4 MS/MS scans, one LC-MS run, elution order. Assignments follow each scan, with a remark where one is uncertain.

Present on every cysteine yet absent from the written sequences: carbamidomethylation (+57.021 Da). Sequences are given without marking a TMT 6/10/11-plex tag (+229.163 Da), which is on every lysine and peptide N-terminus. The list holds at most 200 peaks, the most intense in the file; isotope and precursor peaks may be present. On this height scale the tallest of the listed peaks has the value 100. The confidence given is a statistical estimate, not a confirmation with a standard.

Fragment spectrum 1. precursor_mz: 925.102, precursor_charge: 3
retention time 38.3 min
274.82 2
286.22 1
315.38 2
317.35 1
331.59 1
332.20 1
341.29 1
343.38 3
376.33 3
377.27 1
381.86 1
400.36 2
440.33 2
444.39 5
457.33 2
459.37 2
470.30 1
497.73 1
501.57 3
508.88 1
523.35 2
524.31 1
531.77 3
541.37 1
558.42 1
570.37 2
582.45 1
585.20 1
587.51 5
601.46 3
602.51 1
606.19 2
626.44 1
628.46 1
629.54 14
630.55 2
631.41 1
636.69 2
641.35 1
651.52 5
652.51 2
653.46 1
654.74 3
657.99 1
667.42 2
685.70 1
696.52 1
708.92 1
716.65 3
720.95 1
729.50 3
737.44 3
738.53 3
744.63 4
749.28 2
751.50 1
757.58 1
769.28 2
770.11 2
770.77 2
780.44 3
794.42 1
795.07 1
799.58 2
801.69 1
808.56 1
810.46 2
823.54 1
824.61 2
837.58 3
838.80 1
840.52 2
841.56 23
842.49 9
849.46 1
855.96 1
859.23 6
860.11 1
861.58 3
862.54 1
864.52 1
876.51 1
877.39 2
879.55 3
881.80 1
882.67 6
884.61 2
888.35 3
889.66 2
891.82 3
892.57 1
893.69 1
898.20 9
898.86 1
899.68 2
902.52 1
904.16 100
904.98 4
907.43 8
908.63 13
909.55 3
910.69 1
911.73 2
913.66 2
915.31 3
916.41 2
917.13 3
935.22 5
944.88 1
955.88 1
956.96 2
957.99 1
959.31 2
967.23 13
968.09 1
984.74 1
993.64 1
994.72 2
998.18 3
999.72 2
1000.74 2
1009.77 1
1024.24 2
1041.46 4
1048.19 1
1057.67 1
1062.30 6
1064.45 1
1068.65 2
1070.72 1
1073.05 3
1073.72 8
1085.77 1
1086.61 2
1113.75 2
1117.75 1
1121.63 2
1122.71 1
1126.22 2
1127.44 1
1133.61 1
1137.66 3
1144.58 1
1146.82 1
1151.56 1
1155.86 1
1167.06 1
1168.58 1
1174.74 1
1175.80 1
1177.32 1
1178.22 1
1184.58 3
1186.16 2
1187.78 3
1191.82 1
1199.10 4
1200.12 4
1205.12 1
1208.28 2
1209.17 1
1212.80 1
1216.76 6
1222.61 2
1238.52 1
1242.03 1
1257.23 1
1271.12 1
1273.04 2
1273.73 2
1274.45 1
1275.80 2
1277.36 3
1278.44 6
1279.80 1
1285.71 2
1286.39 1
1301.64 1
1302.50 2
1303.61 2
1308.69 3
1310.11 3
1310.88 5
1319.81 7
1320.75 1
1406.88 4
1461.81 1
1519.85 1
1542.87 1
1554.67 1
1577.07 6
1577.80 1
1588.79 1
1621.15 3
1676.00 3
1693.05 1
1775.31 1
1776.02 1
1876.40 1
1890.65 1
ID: LGTQPDSASSTYQENYEQM[Oxidation]K with a sodium ion in place of a proton (+21.982 Da); the site is not settled, probability 90%
Protein match: Methylcrotonoyl-CoA carboxylase beta chain, mitochondrial (Mccc2, Q3ULD5) | Species: Mus musculus
Assigned peaks: b1 at 343.38, y1 at 376.33, b2 at 400.36, b3 at 501.57, b10²⁺ at 587.51, b4 at 629.54, b4 M+1 at 630.55, y3 at 651.52, y3 M+1 at 652.51, y4 at 780.44, b6 at 841.56, b6 M+1 at 842.49, b14²⁺ at 859.23, y14²⁺ at 967.23, b17²⁺ at 1062.30, b9-H2O at 1068.65, y16²⁺ at 1073.05, b9 at 1086.61, b18²⁺ at 1126.22, y18²⁺ at 1187.78

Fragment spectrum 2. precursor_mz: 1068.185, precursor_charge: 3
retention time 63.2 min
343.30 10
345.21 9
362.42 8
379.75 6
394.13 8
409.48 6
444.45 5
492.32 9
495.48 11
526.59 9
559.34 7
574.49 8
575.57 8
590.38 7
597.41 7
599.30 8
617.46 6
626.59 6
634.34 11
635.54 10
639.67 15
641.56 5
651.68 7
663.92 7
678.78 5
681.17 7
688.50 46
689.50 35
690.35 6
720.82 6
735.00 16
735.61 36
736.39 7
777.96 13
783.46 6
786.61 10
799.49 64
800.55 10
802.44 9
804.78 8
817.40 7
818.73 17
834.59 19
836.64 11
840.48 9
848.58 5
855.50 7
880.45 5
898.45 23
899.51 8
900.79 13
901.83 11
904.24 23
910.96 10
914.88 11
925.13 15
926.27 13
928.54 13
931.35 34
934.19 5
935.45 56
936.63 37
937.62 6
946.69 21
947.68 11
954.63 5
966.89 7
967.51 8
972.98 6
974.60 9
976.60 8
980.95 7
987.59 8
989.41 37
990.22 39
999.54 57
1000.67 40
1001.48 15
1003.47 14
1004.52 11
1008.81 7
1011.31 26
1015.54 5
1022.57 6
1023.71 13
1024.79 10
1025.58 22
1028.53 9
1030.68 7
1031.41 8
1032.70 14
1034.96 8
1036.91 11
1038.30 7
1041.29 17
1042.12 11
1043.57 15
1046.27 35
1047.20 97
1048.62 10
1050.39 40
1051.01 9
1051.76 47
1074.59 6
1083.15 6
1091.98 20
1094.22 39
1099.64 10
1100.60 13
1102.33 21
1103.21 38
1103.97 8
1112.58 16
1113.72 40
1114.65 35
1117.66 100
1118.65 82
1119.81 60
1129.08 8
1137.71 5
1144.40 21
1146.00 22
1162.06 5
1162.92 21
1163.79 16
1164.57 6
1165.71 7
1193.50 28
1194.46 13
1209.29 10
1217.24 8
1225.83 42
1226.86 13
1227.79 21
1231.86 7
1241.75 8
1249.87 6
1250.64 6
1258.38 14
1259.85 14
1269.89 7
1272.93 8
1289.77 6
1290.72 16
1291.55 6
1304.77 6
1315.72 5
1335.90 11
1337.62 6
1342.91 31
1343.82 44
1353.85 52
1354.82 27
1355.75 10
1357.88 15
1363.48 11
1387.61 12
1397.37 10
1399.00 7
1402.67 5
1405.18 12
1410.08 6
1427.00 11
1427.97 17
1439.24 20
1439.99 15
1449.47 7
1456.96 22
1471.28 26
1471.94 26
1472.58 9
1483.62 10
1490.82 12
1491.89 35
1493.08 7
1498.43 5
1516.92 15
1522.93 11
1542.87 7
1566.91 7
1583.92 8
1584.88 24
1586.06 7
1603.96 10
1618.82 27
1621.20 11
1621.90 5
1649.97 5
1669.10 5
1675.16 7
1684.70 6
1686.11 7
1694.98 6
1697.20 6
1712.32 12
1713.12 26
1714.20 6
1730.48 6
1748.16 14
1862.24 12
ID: LTEDEEGNPQ[Deamidated]LQQHQLITVTM[Oxidation]SSDSR, probability 50%; or LTEDEEGNPQLQ[Deamidated]QHQLITVTM[Oxidation]SSDSR, probability 35%; or LTEDEEGN[Deamidated]PQLQQHQLITVTM[Oxidation]SSDSR, probability 10%
The peaks do not settle the modification site.
Protein match: Pyruvate dehydrogenase protein X component, mitochondrial (Pdhx, Q8BKZ9) | Species: Mus musculus
Assigned peaks under the best match: b2 at 444.45, b4 at 688.50, y7 at 799.49, y7 M+1 at 800.55, y8 at 898.45, y8 M+1 at 899.51, b6-H2O at 928.54, b6 at 946.69, b6 M+1 at 947.68, b15²⁺ at 989.41, y9 at 999.54, y9 M+1 at 1000.67, y18²⁺ at 1043.57, b16²⁺ at 1046.27, b8-H2O at 1099.64, b8-NH3 or y19²⁺ at 1100.60, y10 at 1112.58, b8 at 1117.66, b8 M+1 at 1118.65, b18-H2O²⁺ at 1144.40, y11 at 1225.83, y11 M+1 at 1226.86, y22²⁺ at 1258.38, b10 at 1343.82, y12 at 1353.85, y12 M+1 at 1354.82, b11 at 1456.96, b24²⁺ at 1471.28, y13 at 1490.82, b12-H2O at 1566.91, b12 at 1584.88, b12 M+1 at 1586.06, b13-H2O at 1694.98

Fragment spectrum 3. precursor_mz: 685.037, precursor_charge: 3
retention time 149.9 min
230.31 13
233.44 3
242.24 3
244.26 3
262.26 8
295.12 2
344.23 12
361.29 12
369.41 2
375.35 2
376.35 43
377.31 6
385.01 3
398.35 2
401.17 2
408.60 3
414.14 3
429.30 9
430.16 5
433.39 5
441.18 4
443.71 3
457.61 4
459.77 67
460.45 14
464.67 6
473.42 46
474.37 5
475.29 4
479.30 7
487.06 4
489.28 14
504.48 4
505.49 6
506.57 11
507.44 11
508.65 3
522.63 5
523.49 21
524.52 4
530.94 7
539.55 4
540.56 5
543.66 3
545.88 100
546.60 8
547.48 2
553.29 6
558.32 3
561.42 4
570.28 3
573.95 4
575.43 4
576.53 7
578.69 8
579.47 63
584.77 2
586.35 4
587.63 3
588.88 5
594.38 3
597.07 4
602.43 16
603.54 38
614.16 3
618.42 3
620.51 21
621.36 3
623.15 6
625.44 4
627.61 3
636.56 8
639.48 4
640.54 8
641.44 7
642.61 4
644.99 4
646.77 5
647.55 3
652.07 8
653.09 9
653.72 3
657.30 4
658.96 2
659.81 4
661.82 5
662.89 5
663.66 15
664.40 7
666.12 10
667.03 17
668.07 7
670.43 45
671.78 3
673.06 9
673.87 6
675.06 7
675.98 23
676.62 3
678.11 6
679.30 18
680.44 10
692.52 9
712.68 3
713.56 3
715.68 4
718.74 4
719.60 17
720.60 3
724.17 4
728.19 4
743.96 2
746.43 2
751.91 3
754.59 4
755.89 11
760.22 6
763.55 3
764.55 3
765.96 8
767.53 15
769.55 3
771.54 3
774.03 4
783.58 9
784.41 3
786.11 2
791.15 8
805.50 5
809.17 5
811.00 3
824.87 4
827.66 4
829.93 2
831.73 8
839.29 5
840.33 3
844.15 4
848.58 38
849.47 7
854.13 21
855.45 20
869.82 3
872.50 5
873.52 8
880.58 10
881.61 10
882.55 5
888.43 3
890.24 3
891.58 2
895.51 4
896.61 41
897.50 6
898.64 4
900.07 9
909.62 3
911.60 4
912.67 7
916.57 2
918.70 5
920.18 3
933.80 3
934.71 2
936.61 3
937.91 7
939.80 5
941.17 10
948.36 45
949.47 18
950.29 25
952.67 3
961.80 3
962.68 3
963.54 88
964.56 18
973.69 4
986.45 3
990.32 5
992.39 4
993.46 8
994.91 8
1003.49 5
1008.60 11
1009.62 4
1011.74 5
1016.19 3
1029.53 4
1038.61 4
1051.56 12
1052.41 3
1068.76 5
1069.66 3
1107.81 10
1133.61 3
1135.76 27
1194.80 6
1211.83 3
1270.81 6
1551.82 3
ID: unassigned

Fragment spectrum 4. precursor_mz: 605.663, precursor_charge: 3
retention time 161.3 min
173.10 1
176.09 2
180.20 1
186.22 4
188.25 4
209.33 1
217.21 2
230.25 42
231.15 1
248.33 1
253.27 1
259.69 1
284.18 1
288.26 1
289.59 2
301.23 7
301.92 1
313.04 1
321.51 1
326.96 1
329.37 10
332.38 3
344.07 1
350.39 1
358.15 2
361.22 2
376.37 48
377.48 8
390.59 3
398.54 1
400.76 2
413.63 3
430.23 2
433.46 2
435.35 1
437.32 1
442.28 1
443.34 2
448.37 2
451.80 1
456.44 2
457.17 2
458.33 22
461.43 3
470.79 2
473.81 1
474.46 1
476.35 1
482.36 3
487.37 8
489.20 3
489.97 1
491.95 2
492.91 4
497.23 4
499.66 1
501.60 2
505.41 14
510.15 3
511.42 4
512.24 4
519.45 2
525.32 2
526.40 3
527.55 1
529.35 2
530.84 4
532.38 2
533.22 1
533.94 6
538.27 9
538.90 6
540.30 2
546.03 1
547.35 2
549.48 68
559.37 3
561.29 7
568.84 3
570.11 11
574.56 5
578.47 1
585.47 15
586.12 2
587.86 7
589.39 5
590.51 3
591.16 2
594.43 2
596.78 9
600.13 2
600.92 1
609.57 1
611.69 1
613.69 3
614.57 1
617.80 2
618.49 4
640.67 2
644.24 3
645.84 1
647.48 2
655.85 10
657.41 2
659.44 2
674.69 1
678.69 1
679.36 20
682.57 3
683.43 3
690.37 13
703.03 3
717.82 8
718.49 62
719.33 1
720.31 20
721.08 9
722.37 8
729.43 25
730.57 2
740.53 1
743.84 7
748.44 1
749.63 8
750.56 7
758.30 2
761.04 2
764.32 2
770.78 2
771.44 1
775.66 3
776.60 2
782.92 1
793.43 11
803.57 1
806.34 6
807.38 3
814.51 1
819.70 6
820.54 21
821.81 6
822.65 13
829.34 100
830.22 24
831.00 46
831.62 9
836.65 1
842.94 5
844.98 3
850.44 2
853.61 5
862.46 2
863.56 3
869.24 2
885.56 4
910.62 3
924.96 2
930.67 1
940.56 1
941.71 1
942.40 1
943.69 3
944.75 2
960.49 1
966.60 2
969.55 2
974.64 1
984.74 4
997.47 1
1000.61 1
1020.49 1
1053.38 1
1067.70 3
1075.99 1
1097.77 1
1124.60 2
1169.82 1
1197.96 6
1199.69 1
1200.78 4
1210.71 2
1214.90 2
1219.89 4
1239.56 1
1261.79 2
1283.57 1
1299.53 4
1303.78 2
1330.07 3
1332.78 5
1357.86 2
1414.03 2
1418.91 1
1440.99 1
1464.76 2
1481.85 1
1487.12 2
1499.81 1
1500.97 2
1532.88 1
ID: unknown

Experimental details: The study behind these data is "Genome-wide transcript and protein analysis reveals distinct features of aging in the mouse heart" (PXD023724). Sample organism: Mus musculus. Whole hearts lysed in SDS buffer, reduced/alkylated, methanol/chloroform precipitated, Lys-C/trypsin digested, TMT 10-plex labelled, basic reversed-phase fractionated into 24 fractions, LC-MS/MS on Orbitrap Fusion. Experimental condition: strain: Diversity Outbred; material: heart; mixed in run: 10 mice of ages 6, 12 and 18 months, both sexes. The proteins had been digested by trypsin. Instrument: Orbitrap Fusion; fragmentation: CID. Low-resolution MS/MS; allow 0.5 m/z on fragment masses.